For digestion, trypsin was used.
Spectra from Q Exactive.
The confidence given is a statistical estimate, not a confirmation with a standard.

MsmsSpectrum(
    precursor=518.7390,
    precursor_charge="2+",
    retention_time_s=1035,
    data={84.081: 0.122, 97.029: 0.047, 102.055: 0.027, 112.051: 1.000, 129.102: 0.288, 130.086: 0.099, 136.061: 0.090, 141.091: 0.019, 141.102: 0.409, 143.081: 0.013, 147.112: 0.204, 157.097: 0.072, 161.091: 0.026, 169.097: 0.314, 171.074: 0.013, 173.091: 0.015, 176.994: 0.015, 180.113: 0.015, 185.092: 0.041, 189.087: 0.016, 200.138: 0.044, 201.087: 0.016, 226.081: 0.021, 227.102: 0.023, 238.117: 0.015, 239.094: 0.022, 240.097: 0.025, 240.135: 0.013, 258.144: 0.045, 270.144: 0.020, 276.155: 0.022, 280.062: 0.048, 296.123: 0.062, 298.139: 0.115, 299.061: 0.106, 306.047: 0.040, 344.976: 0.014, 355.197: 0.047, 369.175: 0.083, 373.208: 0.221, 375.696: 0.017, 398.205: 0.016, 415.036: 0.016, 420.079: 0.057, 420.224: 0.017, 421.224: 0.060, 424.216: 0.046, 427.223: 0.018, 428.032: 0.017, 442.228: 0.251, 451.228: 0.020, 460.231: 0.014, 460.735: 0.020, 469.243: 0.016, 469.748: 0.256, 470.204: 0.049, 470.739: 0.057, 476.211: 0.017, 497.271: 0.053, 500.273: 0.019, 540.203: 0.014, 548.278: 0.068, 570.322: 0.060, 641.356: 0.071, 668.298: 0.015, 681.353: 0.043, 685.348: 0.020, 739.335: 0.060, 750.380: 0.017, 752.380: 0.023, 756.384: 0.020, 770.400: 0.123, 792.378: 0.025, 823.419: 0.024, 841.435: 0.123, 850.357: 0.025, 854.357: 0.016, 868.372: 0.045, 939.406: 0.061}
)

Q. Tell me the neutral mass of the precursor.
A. It comes to 1035.463 Da, via (m/z − 1.00728) × 2.

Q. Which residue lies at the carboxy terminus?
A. K, lysine.

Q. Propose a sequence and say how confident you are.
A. PAEAKS[+79.9663]PEK
Match probability: 99%
Runners-up: -

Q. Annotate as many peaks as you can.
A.
| m/z | ion |
|---|---|
| 141.102 | a2 |
| 169.097 | b2 |
| 129.102 | y1-H2O |
| 469.748 | prec-H3PO4++ |
| 442.228 | y4-H3PO4 |
| 373.208 | y3 |
| 147.112 | y1 |
| 770.400 | y7-H3PO4 |
| 841.435 | y8-H3PO4 |
| 84.081 | immonium K-NH3 |
| 298.139 | b3 |
| 130.086 | y1-NH3 |
| 369.175 | b4 |
| 641.356 | y6-H3PO4 |
| 939.406 | y8 |
| 421.224 | y8-H3PO4++ |
| 739.335 | y6 |
| 570.322 | y5-H3PO4 |
| 497.271 | b5 |
| 470.204 | y8++ |
| 355.197 | y3-H2O |
| 258.144 | y2-H2O |
| 868.372 | y7 |
| 200.138 | internal AK |
| 102.055 | immonium E |
| 792.378 | b8-H3PO4 |
| 850.357 | y7-H2O |
| 227.102 | internal PE |
| 276.155 | y2 |
| 270.144 | a3 |
| 201.087 | internal AE |
| 173.091 | internal AE-CO |
| 668.298 | y5 |
| 540.203 | y4 |
| 240.135 | b5-H2O++ |

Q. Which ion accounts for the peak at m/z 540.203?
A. m/z 540.203 = y4; the last 4 residues (SPEK), charge 1+.

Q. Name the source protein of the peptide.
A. Neurofilament heavy polypeptide (NEFH, A0A5F7ZGF5, Macaca mulatta), residues 527 to 535; number of other genes with the same peptide: 1.

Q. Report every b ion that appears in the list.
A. b2, b3, b4 and b5.